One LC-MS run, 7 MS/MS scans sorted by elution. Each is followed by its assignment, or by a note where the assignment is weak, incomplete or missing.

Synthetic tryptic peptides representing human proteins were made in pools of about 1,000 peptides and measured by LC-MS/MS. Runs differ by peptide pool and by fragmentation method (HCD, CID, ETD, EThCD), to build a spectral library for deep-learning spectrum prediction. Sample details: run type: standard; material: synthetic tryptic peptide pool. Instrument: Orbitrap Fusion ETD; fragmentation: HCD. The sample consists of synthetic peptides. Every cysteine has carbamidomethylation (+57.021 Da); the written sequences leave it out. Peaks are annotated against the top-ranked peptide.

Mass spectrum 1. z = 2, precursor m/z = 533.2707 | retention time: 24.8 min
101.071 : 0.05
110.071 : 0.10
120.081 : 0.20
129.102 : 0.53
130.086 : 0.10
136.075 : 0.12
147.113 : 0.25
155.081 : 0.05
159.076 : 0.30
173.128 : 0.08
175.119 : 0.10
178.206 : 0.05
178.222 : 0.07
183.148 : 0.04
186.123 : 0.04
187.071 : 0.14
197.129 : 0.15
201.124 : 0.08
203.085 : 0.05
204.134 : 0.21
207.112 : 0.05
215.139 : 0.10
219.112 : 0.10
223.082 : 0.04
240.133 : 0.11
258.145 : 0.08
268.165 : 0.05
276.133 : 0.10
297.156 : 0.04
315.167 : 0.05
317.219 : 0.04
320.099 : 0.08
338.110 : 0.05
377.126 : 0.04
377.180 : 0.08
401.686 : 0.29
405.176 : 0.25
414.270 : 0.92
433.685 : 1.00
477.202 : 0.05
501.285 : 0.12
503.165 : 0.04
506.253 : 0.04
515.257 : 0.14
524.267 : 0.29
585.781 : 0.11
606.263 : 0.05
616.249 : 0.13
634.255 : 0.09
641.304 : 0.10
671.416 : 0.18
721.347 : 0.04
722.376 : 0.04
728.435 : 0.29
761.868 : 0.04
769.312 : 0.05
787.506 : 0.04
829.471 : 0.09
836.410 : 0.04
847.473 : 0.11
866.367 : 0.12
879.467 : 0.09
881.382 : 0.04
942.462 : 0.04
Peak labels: -
Sequences that fit: unassigned

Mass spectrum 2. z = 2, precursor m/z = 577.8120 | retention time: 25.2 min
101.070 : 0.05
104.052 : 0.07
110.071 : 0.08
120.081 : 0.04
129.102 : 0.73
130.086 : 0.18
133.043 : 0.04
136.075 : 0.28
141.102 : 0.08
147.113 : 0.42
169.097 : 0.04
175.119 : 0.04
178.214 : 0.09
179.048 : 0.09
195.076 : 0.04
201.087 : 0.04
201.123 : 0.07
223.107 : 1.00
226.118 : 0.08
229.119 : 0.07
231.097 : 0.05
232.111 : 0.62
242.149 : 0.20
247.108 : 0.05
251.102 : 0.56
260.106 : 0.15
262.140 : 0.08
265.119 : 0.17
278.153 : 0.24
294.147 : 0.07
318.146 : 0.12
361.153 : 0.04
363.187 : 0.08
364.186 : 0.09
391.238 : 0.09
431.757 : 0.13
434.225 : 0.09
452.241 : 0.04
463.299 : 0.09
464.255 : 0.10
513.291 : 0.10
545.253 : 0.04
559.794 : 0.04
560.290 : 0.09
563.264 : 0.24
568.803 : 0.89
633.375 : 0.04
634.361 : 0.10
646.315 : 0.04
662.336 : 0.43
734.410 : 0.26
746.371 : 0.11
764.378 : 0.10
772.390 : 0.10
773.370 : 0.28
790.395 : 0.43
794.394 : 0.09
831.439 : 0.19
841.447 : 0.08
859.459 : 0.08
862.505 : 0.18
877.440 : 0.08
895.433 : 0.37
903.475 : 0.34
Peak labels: -
Sequences that fit: no peptide assigned

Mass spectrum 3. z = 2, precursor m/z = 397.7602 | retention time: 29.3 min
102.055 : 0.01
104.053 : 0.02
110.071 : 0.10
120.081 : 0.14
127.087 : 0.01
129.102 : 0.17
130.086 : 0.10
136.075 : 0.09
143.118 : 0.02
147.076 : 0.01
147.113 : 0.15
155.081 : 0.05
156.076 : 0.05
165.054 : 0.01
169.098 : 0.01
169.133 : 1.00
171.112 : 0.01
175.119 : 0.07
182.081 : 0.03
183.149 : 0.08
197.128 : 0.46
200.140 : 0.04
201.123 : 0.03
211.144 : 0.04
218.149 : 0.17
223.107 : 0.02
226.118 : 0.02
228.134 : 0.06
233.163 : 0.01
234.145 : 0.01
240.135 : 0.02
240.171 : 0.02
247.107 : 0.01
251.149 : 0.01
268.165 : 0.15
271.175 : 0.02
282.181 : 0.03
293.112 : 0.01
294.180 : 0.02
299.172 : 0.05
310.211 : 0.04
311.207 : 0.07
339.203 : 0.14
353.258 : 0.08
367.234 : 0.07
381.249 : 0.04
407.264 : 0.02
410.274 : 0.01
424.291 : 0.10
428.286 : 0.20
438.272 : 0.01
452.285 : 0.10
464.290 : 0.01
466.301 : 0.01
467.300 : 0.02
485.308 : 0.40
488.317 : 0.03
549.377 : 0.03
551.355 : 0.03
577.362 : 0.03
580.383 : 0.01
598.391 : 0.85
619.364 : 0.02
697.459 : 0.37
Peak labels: -
Sequences that fit: not identified

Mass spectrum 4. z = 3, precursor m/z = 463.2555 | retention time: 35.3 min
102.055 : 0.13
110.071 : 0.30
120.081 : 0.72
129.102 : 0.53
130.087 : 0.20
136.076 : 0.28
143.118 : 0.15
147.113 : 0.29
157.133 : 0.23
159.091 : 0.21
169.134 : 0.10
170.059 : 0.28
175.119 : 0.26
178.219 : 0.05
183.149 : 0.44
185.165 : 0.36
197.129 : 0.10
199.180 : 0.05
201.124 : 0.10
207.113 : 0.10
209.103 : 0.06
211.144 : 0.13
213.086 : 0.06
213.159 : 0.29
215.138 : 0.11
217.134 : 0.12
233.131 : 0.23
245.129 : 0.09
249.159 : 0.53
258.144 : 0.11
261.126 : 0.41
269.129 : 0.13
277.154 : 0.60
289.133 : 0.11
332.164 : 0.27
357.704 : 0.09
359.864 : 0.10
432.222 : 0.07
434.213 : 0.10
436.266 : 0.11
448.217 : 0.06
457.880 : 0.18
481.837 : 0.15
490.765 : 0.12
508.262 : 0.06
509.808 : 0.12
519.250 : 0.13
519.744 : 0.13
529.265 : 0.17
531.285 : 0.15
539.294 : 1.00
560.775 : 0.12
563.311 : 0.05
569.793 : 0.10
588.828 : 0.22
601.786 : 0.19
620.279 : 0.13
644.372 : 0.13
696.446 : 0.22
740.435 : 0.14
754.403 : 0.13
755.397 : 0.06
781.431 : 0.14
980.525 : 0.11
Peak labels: -
Sequences that fit: none found

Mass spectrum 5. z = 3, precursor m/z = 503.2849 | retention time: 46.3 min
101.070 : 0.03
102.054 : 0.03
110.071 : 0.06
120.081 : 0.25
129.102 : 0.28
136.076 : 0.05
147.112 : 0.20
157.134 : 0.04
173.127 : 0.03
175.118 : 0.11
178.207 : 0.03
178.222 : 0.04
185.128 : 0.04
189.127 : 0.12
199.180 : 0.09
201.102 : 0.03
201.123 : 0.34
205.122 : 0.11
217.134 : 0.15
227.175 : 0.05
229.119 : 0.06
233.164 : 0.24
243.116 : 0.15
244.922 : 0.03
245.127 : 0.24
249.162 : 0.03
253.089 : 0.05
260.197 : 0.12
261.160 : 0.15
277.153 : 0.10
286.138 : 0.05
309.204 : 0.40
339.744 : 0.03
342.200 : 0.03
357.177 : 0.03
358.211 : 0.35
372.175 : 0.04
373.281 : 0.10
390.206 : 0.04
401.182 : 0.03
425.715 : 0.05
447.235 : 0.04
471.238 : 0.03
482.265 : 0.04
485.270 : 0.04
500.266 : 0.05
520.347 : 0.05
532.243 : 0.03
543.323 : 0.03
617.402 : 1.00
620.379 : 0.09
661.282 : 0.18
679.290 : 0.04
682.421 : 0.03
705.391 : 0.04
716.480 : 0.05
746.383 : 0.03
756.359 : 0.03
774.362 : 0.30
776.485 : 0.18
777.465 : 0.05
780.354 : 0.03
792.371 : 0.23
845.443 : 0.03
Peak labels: -
Sequences that fit: unknown

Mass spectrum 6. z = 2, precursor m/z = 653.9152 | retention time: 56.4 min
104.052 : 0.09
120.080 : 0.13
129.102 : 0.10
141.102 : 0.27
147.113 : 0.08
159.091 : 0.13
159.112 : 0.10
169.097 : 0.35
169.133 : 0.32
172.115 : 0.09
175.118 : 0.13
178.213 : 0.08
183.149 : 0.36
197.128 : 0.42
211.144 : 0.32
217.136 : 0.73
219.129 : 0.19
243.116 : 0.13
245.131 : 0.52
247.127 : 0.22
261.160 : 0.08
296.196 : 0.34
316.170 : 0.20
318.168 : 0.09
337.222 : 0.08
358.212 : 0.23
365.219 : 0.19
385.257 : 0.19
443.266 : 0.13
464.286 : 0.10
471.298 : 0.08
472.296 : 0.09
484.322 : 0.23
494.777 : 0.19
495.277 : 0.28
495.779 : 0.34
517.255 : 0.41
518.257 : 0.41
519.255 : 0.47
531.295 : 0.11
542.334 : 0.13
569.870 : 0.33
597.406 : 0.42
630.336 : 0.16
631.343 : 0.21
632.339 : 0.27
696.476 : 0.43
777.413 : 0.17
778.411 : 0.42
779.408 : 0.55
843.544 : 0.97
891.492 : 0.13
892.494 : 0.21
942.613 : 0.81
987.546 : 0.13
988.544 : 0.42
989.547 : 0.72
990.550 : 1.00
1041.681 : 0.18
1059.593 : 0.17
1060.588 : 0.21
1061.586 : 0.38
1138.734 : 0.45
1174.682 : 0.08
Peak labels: -
Sequences that fit: unassigned

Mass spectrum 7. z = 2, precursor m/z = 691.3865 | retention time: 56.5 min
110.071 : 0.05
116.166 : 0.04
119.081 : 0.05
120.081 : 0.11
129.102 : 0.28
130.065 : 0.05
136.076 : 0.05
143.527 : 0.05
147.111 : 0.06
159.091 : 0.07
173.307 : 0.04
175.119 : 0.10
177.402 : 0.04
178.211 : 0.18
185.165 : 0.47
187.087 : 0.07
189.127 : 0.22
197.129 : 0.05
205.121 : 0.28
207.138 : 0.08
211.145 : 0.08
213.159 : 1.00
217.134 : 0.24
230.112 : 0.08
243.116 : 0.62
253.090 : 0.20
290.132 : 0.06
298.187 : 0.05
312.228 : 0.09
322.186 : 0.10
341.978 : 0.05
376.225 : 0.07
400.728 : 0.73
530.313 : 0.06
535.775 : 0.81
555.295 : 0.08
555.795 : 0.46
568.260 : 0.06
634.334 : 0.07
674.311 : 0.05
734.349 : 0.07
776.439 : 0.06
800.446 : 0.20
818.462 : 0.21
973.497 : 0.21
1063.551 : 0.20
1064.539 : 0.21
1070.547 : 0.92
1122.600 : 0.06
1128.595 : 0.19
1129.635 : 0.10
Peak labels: -
Sequences that fit: none found